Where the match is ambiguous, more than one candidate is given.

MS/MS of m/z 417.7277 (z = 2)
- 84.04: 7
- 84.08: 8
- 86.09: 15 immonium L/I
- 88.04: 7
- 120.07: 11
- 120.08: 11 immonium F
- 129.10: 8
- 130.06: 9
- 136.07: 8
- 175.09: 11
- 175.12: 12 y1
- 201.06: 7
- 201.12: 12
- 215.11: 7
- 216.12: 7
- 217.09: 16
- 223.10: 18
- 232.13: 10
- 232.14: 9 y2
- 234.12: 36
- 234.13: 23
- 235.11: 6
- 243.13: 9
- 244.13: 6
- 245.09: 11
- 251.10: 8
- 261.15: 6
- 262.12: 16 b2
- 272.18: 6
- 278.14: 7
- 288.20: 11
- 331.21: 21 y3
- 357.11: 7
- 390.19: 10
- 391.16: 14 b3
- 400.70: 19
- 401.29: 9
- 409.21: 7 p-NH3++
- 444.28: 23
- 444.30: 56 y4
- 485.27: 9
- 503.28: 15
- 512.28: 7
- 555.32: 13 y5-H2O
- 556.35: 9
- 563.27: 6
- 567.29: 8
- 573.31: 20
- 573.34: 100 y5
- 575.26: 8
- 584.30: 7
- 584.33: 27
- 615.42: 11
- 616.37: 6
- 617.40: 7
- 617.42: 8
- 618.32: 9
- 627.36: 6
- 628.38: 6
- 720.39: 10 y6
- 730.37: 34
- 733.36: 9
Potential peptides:
#1 NFELVGR 99%
PTMs: none; Elemental formula: C37H59N11O11; Precursor mass error: +1.6 ppm; Matched intensity: 34%; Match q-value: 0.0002; Taxon: Homo sapiens; Measured neutral mass: 833.441 Da

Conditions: In terms of species, the sample is from Homo sapiens. Tryptic digest of 4 µg cell lysate injected directly onto a 2 m, 100 µm i.d. monolithic silica C18 capillary column; 8 h gradient at 500 nL/min; TripleTOF 5600. Peptides were produced with trypsin as the protease. MS used: TripleTOF 5600.